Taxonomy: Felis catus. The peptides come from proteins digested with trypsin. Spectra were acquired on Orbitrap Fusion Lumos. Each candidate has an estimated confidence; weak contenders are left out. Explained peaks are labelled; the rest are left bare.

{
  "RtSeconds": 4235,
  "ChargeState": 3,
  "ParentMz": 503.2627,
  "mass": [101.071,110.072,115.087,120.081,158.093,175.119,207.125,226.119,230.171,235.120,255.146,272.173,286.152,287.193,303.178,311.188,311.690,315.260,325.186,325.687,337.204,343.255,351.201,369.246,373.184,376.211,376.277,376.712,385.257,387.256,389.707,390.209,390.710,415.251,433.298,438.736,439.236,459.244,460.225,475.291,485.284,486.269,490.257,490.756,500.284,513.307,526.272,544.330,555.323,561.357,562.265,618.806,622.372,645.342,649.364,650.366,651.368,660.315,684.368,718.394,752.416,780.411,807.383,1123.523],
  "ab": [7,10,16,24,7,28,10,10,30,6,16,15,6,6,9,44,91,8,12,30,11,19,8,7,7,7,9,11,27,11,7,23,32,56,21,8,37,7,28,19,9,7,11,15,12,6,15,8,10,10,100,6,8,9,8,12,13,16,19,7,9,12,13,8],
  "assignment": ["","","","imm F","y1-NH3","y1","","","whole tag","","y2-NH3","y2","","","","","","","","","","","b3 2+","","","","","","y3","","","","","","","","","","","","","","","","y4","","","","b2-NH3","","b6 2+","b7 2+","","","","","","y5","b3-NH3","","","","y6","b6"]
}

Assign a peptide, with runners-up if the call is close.
[TMT6plex]-RWEFC[Carbamidomethyl]DIPR
Assignment confidence: high, 99%

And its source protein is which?
Plasminogen (PLG, A0ABI7ZLQ3), residues 253 to 261.